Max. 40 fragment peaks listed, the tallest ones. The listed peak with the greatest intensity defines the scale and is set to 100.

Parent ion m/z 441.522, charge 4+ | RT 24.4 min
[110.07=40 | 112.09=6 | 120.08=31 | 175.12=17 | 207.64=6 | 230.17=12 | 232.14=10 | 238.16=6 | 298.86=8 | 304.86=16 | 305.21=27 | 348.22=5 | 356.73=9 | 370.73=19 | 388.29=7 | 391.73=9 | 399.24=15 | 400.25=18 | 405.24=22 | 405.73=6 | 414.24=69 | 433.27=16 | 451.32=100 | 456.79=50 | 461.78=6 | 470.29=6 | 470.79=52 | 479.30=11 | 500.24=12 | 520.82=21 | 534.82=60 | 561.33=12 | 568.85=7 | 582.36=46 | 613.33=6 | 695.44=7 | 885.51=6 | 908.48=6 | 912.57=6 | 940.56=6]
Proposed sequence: (tmtpro)-ARAHSIQIMK(tmtpro) [near certain, 99%]
Elemental formula: C65[13C]14H137N19[15N]4O19S; Monoisotopic mass: 1762.0533 Da; Bond coverage: 6 of 9; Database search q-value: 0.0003; From protein: Large ribosomal subunit protein eL20 (RPL18A, Q02543); Protein's organism: Homo sapiens; Observed mass: 1762.059 Da
Ion assignments:
[110.07=40 = H immonium | 112.09=6 = R-NH3 immonium | 120.08=31 = ? | 175.12=17 = ? | 207.64=6 = ? | 230.17=12 = ? | 232.14=10 = ? | 238.16=6 = ? | 298.86=8 = ? | 304.86=16 = ? | 305.21=27 = tag ion | 348.22=5 = ? | 356.73=9 = ? | 370.73=19 = b4++ | 388.29=7 = ? | 391.73=9 = ? | 399.24=15 = ? | 400.25=18 = ? | 405.24=22 = b5-H2O++ | 405.73=6 = b5-NH3++ | 414.24=69 = b5++ | 433.27=16 = ? | 451.32=100 = y1 | 456.79=50 = ? | 461.78=6 = b6-H2O++ | 470.29=6 = ? | 470.79=52 = b6++ | 479.30=11 = ? | 500.24=12 = ? | 520.82=21 = ? | 534.82=60 = b7++ | 561.33=12 = ? | 568.85=7 = ? | 582.36=46 = y2 | 613.33=6 = ? | 695.44=7 = y3 | 885.51=6 = ? | 908.48=6 = ? | 912.57=6 = a6 | 940.56=6 = b6]

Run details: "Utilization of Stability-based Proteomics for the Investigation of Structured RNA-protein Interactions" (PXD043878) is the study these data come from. The sample comes from Homo sapiens. Sample conditions: strain: LNCaP; material: nuclear lysate. The proteins had been digested by trypsin. The measurements used Orbitrap Exploris 480 as the mass spectrometer and HCD for fragmentation.